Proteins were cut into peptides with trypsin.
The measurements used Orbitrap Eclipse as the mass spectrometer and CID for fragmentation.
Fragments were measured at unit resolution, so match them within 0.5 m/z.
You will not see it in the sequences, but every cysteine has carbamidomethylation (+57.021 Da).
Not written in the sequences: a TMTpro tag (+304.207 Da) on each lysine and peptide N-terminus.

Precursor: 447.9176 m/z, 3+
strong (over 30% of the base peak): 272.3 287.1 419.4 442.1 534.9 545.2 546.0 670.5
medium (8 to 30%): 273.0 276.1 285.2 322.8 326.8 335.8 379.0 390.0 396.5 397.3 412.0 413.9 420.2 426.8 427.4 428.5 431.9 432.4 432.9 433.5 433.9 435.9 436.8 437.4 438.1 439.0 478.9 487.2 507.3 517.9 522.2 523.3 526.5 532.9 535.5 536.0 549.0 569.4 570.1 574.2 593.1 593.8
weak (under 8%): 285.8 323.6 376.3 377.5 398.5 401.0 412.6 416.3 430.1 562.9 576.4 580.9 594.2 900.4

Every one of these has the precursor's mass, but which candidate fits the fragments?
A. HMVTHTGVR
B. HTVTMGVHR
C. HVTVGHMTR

A, i.e. HMVTHTGVR. The b and y ion matches total 9 for A, 4 for B and 5 for C.

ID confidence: very likely
Fragment matches: 545.2 is a2 | 534.9 is b7 2+ | 670.5 is y6 | 287.1 is b2 2+ | 569.4 is y5 | 335.8 is y6 2+ | 285.2 is y5 2+ | 432.4 is y4 | 376.3 is y7-H2O 2+ | 900.4 is y8